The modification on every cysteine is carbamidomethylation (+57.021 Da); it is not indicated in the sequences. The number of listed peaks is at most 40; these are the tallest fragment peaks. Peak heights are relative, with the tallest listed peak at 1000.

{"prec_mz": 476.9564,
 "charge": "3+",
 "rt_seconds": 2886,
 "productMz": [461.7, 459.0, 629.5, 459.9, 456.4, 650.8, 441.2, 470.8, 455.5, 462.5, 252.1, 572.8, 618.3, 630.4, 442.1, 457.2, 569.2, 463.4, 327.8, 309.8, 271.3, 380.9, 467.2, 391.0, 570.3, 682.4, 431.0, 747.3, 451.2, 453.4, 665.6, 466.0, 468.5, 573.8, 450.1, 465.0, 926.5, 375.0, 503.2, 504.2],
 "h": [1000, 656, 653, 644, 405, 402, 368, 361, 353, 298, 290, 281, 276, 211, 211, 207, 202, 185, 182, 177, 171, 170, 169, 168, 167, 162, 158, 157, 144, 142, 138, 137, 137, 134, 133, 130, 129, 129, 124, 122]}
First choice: VLRSILEDLRSK - 0.99
PTMs: none; Elemental formula: C62H113N19O19; Bonds covered: 6 of 11; Measured neutral mass: 1427.847 Da
Explained peaks:
ion	m/z
y5++	309.8
y7++	431.0
b4+	456.4
y4+	503.2
b5+	569.2
y5+	618.3
y11++	665.6
b6+	682.4
y6+	747.3
b8+	926.5

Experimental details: Digestion enzyme: trypsin. MS/MS fragmentation: CID. Fragment masses are of low resolution, good to about 0.5 m/z.